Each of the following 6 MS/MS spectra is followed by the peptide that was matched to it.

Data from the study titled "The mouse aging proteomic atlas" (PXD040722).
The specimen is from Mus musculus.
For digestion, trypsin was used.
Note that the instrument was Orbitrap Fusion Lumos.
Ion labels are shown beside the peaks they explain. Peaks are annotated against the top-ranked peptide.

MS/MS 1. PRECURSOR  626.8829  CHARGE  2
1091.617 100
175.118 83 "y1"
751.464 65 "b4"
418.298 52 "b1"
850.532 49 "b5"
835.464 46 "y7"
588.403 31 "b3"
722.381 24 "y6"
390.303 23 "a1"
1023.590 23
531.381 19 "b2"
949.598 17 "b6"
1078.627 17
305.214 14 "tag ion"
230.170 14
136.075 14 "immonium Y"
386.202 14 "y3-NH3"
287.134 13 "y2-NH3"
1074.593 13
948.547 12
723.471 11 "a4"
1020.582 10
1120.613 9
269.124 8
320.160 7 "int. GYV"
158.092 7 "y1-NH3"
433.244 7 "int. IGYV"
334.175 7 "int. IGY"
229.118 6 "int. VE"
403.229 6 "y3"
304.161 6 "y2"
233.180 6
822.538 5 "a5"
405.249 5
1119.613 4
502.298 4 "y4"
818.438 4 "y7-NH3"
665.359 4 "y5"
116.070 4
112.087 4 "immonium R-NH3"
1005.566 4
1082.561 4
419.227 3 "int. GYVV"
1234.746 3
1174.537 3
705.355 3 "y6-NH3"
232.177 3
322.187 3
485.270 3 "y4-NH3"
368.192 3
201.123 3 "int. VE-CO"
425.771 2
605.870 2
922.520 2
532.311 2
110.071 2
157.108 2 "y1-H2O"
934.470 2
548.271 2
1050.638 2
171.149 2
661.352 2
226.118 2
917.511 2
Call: [TMTpro]-IIGYVVER
Confidence: 99%
Precursor error: +0.1 ppm; Backbone bonds with an ion: 7 of 7

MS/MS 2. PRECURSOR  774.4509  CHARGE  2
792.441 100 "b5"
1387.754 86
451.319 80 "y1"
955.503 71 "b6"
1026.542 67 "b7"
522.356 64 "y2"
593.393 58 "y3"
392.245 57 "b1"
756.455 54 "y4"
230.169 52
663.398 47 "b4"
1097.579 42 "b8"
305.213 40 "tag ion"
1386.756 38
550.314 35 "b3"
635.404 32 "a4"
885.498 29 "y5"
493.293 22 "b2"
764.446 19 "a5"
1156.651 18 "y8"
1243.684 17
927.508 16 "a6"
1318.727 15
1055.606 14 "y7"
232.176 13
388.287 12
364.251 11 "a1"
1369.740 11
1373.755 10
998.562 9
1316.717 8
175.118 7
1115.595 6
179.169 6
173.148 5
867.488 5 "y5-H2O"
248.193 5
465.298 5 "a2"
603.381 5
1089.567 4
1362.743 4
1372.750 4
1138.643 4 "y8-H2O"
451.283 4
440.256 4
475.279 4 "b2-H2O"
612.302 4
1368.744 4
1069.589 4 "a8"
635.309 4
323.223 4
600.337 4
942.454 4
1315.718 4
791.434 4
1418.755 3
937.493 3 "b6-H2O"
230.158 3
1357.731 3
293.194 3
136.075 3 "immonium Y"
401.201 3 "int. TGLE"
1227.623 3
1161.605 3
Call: [TMTpro]-STGLEYAAK[TMTpro]
Confidence: 99%
Precursor error: +1.3 ppm; Backbone bonds with an ion: 8 of 8

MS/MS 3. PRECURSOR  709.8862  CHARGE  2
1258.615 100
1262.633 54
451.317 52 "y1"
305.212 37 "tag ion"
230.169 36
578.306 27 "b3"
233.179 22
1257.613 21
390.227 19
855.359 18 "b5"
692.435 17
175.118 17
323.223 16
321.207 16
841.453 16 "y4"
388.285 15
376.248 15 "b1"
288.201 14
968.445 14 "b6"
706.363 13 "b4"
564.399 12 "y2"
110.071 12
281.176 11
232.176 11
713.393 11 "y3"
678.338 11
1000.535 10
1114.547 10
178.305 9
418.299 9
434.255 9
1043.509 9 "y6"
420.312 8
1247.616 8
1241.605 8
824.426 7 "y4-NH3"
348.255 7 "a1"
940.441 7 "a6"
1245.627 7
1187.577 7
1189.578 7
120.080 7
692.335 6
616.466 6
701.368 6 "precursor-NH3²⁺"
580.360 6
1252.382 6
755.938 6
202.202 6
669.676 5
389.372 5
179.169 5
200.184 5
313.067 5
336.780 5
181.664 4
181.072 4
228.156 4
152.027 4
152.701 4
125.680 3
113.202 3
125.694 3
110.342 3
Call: [+304.2071]-ASDQC[+45.9877]LK[+304.2071]
Confidence: 90%

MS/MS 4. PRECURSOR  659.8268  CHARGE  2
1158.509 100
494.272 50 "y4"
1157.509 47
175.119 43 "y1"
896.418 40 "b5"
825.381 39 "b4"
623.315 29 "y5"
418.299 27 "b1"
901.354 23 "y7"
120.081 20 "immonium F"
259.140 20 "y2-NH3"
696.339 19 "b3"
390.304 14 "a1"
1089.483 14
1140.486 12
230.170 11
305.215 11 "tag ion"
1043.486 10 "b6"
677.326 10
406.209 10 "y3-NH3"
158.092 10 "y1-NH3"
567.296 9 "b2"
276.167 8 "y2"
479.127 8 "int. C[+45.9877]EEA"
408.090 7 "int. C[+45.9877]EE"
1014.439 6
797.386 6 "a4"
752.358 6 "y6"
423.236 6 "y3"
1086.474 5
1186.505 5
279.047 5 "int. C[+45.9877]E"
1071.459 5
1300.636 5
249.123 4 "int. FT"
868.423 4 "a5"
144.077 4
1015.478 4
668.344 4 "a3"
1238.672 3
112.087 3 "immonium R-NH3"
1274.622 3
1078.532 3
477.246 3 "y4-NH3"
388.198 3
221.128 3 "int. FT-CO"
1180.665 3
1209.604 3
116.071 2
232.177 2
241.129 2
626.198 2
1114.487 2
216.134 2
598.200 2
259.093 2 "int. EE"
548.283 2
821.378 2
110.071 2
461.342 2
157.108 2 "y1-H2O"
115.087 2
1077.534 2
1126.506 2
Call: [+304.2071]-IC[+45.9877]EEAFTR
Confidence: 90%

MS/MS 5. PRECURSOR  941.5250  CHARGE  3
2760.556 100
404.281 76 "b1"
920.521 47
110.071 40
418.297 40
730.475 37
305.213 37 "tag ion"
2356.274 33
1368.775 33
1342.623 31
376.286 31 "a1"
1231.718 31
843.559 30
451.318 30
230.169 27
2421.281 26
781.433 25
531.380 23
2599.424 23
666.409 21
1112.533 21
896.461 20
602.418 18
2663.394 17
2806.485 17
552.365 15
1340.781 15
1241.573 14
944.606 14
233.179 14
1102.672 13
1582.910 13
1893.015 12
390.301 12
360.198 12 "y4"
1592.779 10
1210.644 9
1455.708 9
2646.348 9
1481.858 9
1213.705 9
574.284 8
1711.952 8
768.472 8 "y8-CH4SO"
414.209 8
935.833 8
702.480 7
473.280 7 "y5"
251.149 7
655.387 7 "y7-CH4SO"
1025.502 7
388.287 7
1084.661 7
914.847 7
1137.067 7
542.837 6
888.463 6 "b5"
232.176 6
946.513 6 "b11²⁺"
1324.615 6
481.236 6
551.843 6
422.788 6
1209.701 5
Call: [TMTpro]-VPEEEK[TMTpro]ETNVQVLM[Oxidation]VLGAGR
Confidence: 90%
Precursor error: +1.0 ppm; Backbone bonds with an ion: 5 of 19

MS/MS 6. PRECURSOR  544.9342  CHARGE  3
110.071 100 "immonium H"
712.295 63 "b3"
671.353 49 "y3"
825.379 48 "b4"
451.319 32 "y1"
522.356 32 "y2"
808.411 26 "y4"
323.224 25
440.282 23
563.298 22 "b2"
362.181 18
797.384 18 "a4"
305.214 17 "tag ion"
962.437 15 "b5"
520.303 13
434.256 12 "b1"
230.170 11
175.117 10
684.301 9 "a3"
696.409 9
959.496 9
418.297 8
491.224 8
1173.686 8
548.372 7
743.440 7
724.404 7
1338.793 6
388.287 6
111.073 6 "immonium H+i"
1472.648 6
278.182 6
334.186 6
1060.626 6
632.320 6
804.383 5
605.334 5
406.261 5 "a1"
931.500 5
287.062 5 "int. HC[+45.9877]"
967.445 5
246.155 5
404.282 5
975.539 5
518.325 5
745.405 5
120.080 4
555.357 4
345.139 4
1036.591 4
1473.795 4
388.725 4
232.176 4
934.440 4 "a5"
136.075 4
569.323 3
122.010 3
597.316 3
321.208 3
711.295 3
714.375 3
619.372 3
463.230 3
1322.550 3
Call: [+304.2071]-EEC[+45.9877]IHC[+45.9877]AK[+304.2071]
Confidence: 90%